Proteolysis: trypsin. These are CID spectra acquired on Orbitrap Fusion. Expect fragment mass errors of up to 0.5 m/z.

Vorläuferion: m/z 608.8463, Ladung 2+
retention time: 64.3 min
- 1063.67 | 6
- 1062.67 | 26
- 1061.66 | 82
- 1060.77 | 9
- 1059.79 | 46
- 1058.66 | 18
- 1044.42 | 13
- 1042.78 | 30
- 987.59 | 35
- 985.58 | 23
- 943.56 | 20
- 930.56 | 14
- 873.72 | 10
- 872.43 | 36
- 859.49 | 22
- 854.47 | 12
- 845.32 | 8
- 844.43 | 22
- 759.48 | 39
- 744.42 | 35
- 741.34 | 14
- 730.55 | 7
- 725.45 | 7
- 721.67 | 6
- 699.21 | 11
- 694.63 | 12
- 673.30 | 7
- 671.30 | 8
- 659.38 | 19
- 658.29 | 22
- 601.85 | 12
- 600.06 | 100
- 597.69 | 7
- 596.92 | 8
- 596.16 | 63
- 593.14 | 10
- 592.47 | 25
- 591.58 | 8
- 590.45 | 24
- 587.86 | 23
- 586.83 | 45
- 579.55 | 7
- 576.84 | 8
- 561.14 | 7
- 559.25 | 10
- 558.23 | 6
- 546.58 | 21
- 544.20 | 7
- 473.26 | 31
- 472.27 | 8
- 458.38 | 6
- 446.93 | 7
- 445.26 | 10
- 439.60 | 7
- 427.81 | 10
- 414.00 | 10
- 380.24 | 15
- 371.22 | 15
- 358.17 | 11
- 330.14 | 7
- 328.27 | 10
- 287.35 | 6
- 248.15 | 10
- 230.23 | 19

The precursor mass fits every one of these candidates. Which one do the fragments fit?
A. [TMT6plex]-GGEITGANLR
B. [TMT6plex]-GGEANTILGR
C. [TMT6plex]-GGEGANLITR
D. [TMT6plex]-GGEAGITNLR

The answer is [TMT6plex]-GGEANTILGR, option B.

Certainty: near certain
Peak labels: 458.38 is y4; 559.25 is y5; 673.30 is y6; 744.42 is y7; 930.56 is y9; 287.35 is b1; 473.26 is b3; 544.20 is b4; 658.29 is b5; 759.48 is b6; 872.43 is b7; 985.58 is b8; 741.34 is b6-H2O; 854.47 is b7-H2O; 445.26 is a3; 844.43 is a7; 328.27 is y3-NH3 or y6-H2O++; 600.06 is precursor-H2O++